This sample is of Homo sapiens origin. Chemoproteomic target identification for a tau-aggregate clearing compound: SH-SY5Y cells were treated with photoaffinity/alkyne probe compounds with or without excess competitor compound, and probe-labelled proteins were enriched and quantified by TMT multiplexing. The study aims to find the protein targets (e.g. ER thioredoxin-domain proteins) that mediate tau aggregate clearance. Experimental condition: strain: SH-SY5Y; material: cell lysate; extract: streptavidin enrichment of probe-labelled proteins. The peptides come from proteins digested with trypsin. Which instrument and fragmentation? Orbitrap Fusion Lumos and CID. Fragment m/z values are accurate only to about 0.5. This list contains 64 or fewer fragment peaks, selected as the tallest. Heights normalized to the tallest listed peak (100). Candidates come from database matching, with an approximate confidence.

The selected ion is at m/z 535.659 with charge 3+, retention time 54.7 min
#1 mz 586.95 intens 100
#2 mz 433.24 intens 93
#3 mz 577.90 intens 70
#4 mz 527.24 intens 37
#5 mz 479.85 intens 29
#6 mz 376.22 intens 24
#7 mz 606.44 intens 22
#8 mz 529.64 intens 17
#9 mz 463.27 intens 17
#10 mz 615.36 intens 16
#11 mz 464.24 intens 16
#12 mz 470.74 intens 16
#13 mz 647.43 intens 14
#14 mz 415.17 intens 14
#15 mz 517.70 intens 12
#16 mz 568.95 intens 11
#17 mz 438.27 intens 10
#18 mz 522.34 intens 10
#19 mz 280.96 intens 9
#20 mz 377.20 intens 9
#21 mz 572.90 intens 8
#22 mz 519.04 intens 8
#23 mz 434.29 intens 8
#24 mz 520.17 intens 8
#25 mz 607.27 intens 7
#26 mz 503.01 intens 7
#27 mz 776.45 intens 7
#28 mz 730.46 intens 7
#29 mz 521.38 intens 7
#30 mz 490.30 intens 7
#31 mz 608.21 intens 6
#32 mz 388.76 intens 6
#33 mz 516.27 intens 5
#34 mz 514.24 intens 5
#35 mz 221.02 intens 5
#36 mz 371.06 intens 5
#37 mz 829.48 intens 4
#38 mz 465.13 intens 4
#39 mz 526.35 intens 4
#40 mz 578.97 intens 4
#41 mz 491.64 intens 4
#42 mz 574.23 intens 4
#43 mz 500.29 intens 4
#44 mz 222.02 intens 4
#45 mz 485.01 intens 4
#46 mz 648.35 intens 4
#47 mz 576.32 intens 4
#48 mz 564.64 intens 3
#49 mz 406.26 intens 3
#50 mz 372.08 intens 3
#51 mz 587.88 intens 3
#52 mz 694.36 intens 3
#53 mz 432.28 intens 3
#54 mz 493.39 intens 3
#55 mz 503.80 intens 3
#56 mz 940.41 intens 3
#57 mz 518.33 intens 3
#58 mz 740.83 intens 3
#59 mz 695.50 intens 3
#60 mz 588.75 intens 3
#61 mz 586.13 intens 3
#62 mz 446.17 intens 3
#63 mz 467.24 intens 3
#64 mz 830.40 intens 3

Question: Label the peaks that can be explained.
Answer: 376.22 is y1 +K(tmt) | 433.24 is y2 +G | 647.43 is y4 +IT | 776.45 is y5 +E | 388.76 is y5++ | 438.27 is y6++ +V | 574.23 is b3 +TK(tmt)D | 730.46 is b5 +GV | 829.48 is b6 +V | 479.85 is b7++ +E | 586.95 is b9++ +IT | 615.36 is b10++ +G | 470.74 is b7-H2O++ | 527.24 is b8-H2O++ | 577.90 is b9-H2O++ | 606.44 is b10-H2O++ | 415.17 is b6++ or y2-H2O | 529.64 is prec-H2O+++ | 377.20 is y1 isotope | 434.29 is y2 isotope | 648.35 is y4 isotope | 830.40 is b6 isotope

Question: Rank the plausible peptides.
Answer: TK(tmt)DGVVEITGK(tmt)
Conf.: almost certain, 98%

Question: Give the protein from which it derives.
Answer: Heat shock protein beta-1 (HSPB1, P04792), residues 113 to 123.

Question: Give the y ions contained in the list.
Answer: y1, y2, y4, y5 and y6.

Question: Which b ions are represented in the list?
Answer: b3, b5, b6, b7, b9 and b10.

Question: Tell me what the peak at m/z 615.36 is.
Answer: Peak at m/z 615.36, assigned b10++: the first 10 residues (TKDGVVEITG), charge 2+.